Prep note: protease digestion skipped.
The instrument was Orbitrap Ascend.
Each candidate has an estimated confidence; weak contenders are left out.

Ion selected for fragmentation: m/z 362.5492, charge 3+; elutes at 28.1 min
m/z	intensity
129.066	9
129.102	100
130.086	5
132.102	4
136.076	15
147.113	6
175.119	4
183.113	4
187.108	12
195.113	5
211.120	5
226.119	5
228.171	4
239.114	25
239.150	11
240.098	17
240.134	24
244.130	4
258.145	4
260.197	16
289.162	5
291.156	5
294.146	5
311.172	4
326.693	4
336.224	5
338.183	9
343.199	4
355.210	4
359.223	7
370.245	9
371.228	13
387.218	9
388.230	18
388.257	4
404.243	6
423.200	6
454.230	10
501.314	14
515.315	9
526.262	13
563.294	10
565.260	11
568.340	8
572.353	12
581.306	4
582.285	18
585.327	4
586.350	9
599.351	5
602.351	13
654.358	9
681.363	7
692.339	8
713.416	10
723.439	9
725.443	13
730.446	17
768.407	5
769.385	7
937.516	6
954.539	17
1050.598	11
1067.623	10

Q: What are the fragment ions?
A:
m/z 132.10: y1
m/z 239.11: b2-H2O
m/z 240.10: b2-NH3
m/z 260.20: y2
m/z 291.16: b5-H2O^2
m/z 338.18: b3-H2O
m/z 343.20: int(VKD)
m/z 370.25: y3-H2O
m/z 371.23: y3-NH3
m/z 388.26: y3
m/z 581.31: b5-H2O
m/z 582.29: b5-NH3
m/z 585.33: y5-NH3
m/z 602.35: y5
m/z 681.36: b6-NH3
m/z 713.42: y6-NH3
m/z 730.45: y6
m/z 937.52: b8-NH3
m/z 954.54: b8

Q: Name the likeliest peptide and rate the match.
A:
  QQVKDVQKL (prob. 0.99)
Likely co-fragmented peptide: RVMKALVNR, 3+, precursor 362.89. Ions: y1 175.12, y2 289.16, b3 387.22, y3 388.23, y4 501.31, b4 515.32, y5 572.35, b5 586.35